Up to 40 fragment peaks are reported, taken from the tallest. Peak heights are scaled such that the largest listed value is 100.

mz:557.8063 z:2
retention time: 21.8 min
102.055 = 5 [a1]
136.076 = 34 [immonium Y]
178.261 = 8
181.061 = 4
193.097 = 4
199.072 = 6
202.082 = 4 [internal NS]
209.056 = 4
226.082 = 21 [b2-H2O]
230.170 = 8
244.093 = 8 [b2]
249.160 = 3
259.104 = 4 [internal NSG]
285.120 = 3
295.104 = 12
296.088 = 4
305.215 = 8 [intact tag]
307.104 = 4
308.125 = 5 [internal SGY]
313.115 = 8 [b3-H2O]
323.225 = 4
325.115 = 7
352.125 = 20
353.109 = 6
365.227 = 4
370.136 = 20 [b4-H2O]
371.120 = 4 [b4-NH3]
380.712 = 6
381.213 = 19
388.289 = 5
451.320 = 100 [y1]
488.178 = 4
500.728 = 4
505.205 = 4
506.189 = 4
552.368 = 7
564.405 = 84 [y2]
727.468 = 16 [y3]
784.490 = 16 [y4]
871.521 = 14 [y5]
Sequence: ENSGYLK[+304.2071]
Reliability: secure, 99%
Not ruled out: none found
Formula: C43[13C]7H80N10[15N]2O16
Share of listed intensity explained: 70%
Bond coverage: 5 of 6
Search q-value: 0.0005
Precursor neutral mass: 1113.598 Da
Stretches of unproven order: E1-N2

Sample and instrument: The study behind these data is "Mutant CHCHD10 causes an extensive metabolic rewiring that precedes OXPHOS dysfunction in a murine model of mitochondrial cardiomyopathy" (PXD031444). The sample was sourced from Mus musculus. The sample: material: heart. Proteins were digested with trypsin. The mass spectrometer used was Orbitrap Fusion Lumos, with HCD as the fragmentation method.